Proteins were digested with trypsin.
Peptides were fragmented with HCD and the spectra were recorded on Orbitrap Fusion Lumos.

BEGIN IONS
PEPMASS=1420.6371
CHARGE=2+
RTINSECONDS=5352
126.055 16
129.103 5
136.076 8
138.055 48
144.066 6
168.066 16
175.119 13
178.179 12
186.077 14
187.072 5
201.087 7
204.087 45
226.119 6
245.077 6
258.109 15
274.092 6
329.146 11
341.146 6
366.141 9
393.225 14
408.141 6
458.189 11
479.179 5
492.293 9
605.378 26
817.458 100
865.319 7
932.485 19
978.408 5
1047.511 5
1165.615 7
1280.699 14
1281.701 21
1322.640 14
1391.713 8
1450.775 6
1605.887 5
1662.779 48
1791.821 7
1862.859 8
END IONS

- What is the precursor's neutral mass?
  The m/z less the proton mass (1.00728), all multiplied by 2, is 2839.260 Da.

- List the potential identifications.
  DAAAEYDELAEPQDFQDDPDIVAFR
Estimated confidence: 95%
Not ruled out: -

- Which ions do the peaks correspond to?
  175.119 (y1 +R), 393.225 (y3 +AF), 492.293 (y4 +V), 605.378 (y5 +I), 817.458 (y7 +PD), 932.485 (y8 +D), 1047.511 (y9 +D), 1322.640 (y11 +FQ), 1662.779 (y14 +PQD), 1791.821 (y15 +E), 1862.859 (y16 +A), 187.072 (b2 +DA), 258.109 (b3 +A), 329.146 (b4 +A), 458.189 (b5 +E), 865.319 (b8 +YDE), 978.408 (b9 +L), 201.087 (internal-AE), 226.119 (internal-PQ), 245.077 (internal-DE), 341.146 (internal-PQD), 408.141 (internal-EYD), 479.179 (internal-AEYD), 136.076 (imm(Y))

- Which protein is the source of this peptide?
  Dynactin subunit 4 (Dctn4, Q8CBY8, Mus musculus), residues 378 to 402.

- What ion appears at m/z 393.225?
  The ion observed at m/z 393.225 is y3. It represents the last 3 residues (AFR), charge 1+.

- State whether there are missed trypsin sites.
  Missed cleavages: none.